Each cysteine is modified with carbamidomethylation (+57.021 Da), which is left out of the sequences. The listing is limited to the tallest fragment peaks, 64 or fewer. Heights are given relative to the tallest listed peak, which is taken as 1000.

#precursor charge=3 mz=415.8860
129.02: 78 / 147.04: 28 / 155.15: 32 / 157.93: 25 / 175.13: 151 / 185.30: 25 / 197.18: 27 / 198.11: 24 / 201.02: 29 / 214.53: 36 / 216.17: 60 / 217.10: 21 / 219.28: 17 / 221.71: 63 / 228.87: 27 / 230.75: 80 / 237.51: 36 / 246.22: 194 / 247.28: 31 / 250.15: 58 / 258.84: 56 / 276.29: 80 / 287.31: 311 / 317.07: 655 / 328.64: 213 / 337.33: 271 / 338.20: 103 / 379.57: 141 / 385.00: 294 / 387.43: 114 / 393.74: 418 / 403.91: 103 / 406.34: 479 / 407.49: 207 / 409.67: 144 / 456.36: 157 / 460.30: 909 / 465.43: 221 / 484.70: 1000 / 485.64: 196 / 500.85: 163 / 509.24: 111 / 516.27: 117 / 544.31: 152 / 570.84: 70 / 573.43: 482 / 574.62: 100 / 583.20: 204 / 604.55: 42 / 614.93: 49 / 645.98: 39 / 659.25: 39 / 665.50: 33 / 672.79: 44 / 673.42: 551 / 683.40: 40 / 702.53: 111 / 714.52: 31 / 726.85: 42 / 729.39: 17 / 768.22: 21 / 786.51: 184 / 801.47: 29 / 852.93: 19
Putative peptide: SKEQAELE[+14.0157]AAR 0.90
Mods: methylation on E8; Calculated mass: 1244.6361 Da; Bonds covered: 8 of 10; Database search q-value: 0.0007; From protein: Plectin (PLEC, Q15149); Species: Homo sapiens
Assignments:
- 175.13: y1
- 216.17: b2
- 230.75: y4++
- 246.22: y2
- 287.31: y5++
- 317.07: y3 or a3
- 337.33: b6++
- 387.43: y7++
- 393.74: b7++
- 456.36: b8-H2O++ or b4-NH3
- 460.30: y4
- 465.43: b8++
- 500.85: b9++
- 544.31: b5
- 573.43: y5
- 574.62: y5 iso1
- 673.42: b6
- 702.53: y6
- 786.51: b7

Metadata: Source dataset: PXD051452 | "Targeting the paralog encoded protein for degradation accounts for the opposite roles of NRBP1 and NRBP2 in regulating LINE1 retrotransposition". Sample from Homo sapiens. Conditions of this sample: strain: MCF-7; material: cells; extract: immunoprecipitate, in-gel trypsin digest. Proteins were subjected to digestion with trypsin. The fragment scans are low resolution (about ±0.5 m/z).